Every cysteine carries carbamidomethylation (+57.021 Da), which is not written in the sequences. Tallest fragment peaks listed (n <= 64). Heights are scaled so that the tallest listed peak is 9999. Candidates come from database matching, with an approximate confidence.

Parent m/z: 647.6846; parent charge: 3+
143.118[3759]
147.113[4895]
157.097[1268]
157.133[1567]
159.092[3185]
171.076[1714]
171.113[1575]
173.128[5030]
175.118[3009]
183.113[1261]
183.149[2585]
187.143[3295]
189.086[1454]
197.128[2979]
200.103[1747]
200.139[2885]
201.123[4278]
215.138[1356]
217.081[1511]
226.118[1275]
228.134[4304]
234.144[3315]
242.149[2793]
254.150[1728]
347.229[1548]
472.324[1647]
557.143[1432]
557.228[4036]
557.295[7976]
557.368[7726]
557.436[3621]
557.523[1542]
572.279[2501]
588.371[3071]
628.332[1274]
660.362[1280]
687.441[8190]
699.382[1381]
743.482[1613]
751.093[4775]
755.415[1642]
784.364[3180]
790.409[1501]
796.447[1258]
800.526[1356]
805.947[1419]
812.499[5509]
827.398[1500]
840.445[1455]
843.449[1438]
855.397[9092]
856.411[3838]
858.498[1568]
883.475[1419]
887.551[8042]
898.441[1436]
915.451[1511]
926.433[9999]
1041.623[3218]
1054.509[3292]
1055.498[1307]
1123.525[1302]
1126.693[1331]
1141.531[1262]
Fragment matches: 147.113 is y1 | 234.144 is y2 | 347.229 is y3 | 588.371 is y5 | 687.441 is y6 | 800.526 is y7 | 887.551 is y8 | 217.081 is b2 | 784.364 is b6 | 855.397 is b7 | 926.433 is b8 | 1054.509 is b9 | 1141.531 is b10 | 1123.525 is b10-H2O | 189.086 is a2 | 898.441 is a8
Proposed sequence: SEYRTFAAQSLVQLLSK [99%]
Modifications: none | Formula: C87H141N23O27 | Error: -2.4 ppm | Matched intensity: 34% | Species: Homo sapiens | Measured neutral mass: 1940.032 Da | Order not shown by the fragments: S1-E2, Y3-F6, Q13-L14

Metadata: Species sampled: Homo sapiens. Sample details: strain: NB4; material: cells; medium: RPMI-1640; method: label-free nanoLC-MS/MS, Q Exactive, Top10 HCD. Cleavage enzyme: trypsin. Frag. method: HCD.